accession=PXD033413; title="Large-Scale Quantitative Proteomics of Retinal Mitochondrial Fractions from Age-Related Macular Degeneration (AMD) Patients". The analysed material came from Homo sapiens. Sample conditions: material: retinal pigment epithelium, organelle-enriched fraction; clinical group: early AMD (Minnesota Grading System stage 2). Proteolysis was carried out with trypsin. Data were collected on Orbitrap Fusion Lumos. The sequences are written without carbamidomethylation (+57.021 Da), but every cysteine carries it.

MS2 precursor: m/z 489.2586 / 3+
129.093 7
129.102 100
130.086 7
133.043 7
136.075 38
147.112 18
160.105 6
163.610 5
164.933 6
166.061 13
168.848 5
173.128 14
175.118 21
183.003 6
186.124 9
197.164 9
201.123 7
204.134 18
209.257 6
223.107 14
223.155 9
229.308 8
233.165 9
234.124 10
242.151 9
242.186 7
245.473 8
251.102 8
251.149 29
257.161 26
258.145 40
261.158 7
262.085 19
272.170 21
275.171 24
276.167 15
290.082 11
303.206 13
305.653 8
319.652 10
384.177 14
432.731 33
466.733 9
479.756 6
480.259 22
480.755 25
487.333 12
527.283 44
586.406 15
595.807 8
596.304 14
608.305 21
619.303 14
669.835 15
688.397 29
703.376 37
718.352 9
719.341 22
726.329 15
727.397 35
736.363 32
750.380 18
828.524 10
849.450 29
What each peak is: {"y1 +R": 175.12, "y5": 619.30, "b2 +KF": 276.17, "b11^2": 595.81, "b3-H2O^2": 186.12}
Proposed peptide: KFLESGGKDVETR
Confidence: probable
Mods: none; Elemental formula: C63H104N18O22; Explained intensity: 6%; Bond coverage: 4 of 12; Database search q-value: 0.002